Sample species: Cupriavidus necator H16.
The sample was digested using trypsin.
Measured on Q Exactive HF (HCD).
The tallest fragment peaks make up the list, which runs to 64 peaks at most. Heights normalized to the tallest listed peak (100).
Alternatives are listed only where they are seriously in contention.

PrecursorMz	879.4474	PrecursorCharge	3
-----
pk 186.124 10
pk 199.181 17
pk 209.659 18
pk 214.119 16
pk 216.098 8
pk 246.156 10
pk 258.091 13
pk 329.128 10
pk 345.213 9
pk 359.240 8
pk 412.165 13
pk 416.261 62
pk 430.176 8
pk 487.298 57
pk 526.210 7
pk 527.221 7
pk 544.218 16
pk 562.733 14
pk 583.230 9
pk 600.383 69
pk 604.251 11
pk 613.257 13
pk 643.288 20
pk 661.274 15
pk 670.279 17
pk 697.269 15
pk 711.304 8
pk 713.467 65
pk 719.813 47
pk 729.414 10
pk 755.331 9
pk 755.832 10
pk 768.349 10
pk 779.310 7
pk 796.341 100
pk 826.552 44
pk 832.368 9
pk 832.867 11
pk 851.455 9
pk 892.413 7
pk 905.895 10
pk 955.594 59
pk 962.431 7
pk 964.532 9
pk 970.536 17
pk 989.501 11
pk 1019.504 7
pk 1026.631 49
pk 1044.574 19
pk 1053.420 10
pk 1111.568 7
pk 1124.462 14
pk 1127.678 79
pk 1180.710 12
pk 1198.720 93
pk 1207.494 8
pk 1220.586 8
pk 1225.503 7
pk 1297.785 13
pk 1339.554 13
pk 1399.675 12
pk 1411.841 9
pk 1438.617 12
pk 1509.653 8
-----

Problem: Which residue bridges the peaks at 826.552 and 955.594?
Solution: Gap 129.042: glutamate (E), residue mass 129.043.

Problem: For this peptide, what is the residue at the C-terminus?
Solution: The residue is arginine (R).

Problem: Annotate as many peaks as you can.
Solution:
y2 +AR 246.156
y3 +L 359.240
y4 +G 416.261
y5 +A 487.298
y6 +I 600.383
y7 +L 713.467
y8 +L 826.552
y9 +E 955.594
y10 +A 1026.631
y11 +T 1127.678
y12 +A 1198.720
y13 +V 1297.785
y19++ 970.536
b5 583.230
b6 +N 697.269
b7 +V 796.341
b9 +PC[+57.0215] 1053.420
b9++ 527.221
b10 +A 1124.462
b10++ 562.733
b11 +T 1225.503
b11++ 613.257
b12 +N 1339.554
b12++ 670.279
b13 +V 1438.617
b13++ 719.813
b14 +A 1509.653
b14++ 755.331
b17++ +TAE 905.895
b18++ +L 962.431
y12-H2O 1180.710
b7-NH3 779.310
b11-H2O 1207.494
b11-H2O++ 604.251
b12-H2O++ 661.274
b13-NH3++ 711.304
b16-H2O++ 832.368
b16-NH3++ 832.867
a7 768.349
internal-NV-CO 186.124
internal-NV 214.119
internal-TN 216.098
internal-PC[+57.0215] 258.091
internal-PC[+57.0215]A 329.128
internal-PC[+57.0215]AT 430.176
internal-PC[+57.0215]ATN 544.218
internal-PC[+57.0215]ATNV 643.288
b14++ M+1 755.832

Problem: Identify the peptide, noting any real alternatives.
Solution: AC[+57.0215]DVHNVPC[+57.0215]ATNVATAELLIAGLAR
Confidence in the match: 0.99

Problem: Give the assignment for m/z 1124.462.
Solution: The peak at m/z 1124.462 is the ion b10, which here means the first 10 residues (ACDVHNVPCA), charge 1+.

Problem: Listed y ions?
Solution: y2, y3, y4, y5, y6, y7, y8, y9, y10, y11, y12, y13 and y19.